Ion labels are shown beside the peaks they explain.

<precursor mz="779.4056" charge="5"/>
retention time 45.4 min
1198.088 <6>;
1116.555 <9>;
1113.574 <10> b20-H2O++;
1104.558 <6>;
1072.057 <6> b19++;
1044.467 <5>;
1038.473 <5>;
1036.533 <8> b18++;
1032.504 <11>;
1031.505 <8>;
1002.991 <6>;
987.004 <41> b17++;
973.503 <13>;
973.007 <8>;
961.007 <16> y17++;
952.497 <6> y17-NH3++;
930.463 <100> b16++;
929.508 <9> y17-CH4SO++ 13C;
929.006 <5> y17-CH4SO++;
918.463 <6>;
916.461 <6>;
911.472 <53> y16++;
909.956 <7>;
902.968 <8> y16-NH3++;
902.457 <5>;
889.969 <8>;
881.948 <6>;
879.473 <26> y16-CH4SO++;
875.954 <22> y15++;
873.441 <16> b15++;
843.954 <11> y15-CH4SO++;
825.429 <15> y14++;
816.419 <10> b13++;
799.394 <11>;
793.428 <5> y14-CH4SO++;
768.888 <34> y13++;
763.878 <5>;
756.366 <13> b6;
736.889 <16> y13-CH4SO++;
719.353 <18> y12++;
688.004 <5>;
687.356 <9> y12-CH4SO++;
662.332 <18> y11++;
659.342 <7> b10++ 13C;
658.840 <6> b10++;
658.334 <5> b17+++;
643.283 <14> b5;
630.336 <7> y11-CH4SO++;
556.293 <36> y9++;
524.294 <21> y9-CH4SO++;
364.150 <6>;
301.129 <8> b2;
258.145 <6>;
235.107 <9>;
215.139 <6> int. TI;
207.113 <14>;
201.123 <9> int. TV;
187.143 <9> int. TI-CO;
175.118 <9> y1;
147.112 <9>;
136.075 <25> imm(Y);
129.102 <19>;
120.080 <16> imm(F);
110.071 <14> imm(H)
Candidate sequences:
1. HYDNILYQIRPAFGGNIVATIVNPDHRPQM(ox)ATVR (90%)
Molecular formula: C173H270N52O49S | Calculated monoisotopic mass: 3891.9955 Da | Error: -1.0 ppm | Intensity explained: 77% | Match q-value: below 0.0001 | Observed mass: 3891.992 Da

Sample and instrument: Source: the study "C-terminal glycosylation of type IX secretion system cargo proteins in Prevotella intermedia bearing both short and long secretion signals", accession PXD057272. The biological source of the sample is Prevotella intermedia ATCC 25611 = DSM 20706. Experimental condition: strain: ATCC 25611; medium: brain-heart infusion and tryptic soy broth with hemin, vitamin K and cysteine; time: 24 h growth. The sample was digested using trypsin. MS used: Orbitrap Fusion Lumos.